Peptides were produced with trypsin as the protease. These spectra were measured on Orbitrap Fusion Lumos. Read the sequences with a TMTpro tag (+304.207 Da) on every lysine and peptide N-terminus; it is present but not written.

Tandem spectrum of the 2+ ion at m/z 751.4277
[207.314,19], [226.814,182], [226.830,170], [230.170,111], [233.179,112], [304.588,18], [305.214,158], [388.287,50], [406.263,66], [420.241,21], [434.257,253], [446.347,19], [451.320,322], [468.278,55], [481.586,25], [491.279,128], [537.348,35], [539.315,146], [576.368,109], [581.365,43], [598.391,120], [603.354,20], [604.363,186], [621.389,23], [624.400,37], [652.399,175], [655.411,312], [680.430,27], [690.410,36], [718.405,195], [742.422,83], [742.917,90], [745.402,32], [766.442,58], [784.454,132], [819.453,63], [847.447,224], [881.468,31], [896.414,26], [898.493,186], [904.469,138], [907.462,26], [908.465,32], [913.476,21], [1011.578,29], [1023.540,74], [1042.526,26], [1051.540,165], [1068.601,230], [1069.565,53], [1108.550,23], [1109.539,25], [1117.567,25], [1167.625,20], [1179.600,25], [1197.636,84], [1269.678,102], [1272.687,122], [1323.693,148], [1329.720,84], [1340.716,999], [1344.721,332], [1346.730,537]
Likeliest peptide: EGLNEGFK
Posterior probability: 99%
Elemental formula: C55[13C]14H110N12[15N]4O20; Calculated monoisotopic mass: 1500.8433 Da; Error: -1.7 ppm; Intensity explained: 46%; Bond coverage: 7 of 7; Neutral mass: 1500.841 Da; Order not shown by the fragments: none
Fragment annotation:
- tag ion, 305.21
- a1+, 406.26
- b1+, 434.26
- y1+, 451.32
- b2+, 491.28
- a3+, 576.37
- y2-NH3+, 581.37
- y2+, 598.39
- b3+, 604.36
- y3+, 655.41
- a4+, 690.41
- b4+, 718.41
- prec-H2O++, 742.42
- prec-NH3++, 742.92
- y4-H2O+, 766.44
- y4+, 784.45
- a5+, 819.45
- b5+, 847.45
- y5-NH3+, 881.47
- y5+, 898.49
- b6+, 904.47
- y6+, 1011.58
- a7+, 1023.54
- b7+, 1051.54
- y7+, 1068.60